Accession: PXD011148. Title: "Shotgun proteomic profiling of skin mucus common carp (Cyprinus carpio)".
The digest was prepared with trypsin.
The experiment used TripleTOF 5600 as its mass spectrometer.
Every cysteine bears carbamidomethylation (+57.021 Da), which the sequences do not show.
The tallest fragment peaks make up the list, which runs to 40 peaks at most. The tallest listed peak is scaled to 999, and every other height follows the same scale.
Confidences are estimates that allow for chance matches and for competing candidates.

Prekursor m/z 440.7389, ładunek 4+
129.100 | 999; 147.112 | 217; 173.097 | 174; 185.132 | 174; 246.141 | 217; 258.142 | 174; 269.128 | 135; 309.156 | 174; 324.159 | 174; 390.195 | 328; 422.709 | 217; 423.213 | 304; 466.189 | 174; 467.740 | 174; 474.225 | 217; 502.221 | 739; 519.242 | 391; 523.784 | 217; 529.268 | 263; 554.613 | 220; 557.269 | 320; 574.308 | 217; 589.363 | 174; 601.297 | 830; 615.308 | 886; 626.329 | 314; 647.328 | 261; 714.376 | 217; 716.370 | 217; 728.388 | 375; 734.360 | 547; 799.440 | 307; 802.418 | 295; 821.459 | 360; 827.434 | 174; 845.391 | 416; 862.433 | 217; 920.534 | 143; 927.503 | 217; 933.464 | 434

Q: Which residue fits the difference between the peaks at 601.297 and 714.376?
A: The residue mass of leucine or isoleucine (L/I) is 113.084, which matches the gap of 113.079.

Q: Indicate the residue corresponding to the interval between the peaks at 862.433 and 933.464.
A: Subtraction gives 71.031, which matches the residue mass of alanine (A) (71.037).

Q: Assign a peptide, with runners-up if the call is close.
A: VSREEILAQSKENEK
Estimated confidence: 90%
Could also be: none

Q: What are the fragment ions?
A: 601.297 is b5 | 502.221 is y4-NH3 | 734.360 is y6 | 933.464 is y8 | 845.391 is y7-NH3 | 519.242 is y4 | 390.195 is y3 | 647.328 is y5 | 716.370 is y6-H2O | 147.112 is y1 | 422.709 is y7-H2O 2+ | 523.784 is y9 2+ | 714.376 is b6 | 862.433 is y7 | 258.142 is y2-H2O

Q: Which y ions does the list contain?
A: y1, y3, y4, y5, y6, y7, y8 and y9.

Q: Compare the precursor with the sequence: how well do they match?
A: Error in ppm: +8.7 (calculated m/z 440.7351).